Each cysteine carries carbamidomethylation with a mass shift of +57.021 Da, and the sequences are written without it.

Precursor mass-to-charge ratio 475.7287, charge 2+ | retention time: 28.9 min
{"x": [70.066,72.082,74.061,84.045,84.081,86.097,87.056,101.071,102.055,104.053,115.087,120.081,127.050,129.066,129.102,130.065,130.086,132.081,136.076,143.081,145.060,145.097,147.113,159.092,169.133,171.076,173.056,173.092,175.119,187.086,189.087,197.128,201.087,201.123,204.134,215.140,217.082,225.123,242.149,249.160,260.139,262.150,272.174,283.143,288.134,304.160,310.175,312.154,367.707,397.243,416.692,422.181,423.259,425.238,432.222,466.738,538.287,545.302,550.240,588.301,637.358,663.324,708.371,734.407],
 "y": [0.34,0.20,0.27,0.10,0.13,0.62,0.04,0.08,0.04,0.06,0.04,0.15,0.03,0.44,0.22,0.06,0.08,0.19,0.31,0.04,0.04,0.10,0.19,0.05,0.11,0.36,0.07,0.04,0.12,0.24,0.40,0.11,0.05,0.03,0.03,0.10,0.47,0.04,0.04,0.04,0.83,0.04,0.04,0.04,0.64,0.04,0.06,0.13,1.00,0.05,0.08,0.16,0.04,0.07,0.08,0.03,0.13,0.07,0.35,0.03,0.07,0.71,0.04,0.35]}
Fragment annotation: a2 260.139 | y5 663.324 | b2 288.134 | L/I immonium 86.097 | y4 550.240 | a1 74.061 | y3 422.181 | y1 175.119 | Q-17 immonium 84.045 | Q immonium 101.071 | y6-17^2 416.692 | W immonium 159.092 | y2 262.150
Candidate: TWLQCSR
Posterior probability: 99%
Modified residues: only the fixed ones; Molecular formula: C40H63N13O12S; Error: -1.2 ppm; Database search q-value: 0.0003; Protein match: Solute carrier family 26 member 6 (SLC26A6, Q9BXS9); Location: 58-64; Measured neutral mass: 949.443 Da
Looks chimeric with: TDPVDIYK (2+, m/z 475.75): y1 147.113 | b2 217.082 | y2 310.175 | y3 423.259 | y4 538.287 | y5 637.358 | y6 734.407

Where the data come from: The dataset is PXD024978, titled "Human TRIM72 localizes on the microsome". The sample comes from Homo sapiens. Recorded for this sample: strain: HEK293T; material: TRIM72-bound microvesicle fraction (size exclusion chromatography); genotype: overexpression of 2xStrep-tagged human TRIM72; time: 48 h after transfection; extract: streptactin affinity purification and size exclusion fraction, FASP digest. Protease used: trypsin. Precursors were fragmented using HCD; instrument: Q Exactive.